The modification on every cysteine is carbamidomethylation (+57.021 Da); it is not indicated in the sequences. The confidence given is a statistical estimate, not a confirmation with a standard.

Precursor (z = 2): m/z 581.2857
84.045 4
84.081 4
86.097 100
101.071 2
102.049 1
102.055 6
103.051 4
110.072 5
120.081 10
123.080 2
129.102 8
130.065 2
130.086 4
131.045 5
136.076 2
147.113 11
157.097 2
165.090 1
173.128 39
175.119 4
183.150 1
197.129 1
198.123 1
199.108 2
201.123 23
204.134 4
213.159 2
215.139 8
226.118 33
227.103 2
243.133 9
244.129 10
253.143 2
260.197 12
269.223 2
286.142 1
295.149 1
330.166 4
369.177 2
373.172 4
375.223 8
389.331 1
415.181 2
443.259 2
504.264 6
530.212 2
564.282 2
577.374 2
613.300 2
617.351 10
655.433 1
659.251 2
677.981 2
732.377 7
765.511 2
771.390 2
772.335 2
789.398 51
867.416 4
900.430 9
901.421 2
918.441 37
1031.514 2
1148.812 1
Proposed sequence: [Carbamyl]-SLEGDLEDLK
Match probability: 0.99
Formula: C48H80N12O21; Monoisotopic mass: 1160.5561 Da; Precursor mass error: +0.6 ppm; Matched intensity: 71%; Bond coverage: 9 of 9; From protein: Lamin-B1 (LMNB1, P20700); Position in protein: 158-167; Protein's organism: Homo sapiens; Observed mass: 1160.557 Da; Order not fixed by the main ion series: none
Annotated peaks:
84.045,imm E-H2O
84.081,imm K-NH3
86.097,imm L/I
102.055,imm E
103.051,a1
129.102,y1-H2O
130.086,y1-NH3
131.045,b1
147.113,y1
215.139,internal LE-CO
226.118,b2-H2O
243.133,internal LE
244.129,b2
260.197,y2
286.142,internal GDL
373.172,b3
375.223,y3
415.181,internal LEGD
504.264,y4
617.351,y5
732.377,y6
771.390,y7-H2O
789.398,y7
900.430,y8-H2O
901.421,y8-NH3
918.441,y8

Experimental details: Organism(s): Homo sapiens. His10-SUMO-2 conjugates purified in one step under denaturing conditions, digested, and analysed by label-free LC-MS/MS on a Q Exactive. The sample: strain: U2OS; treatment: hydroxyurea; time: 24 h; extract: His10-SUMO-2 conjugate purification (denaturing). Enzymatic digestion was performed using trypsin. Ions fragmented via HCD.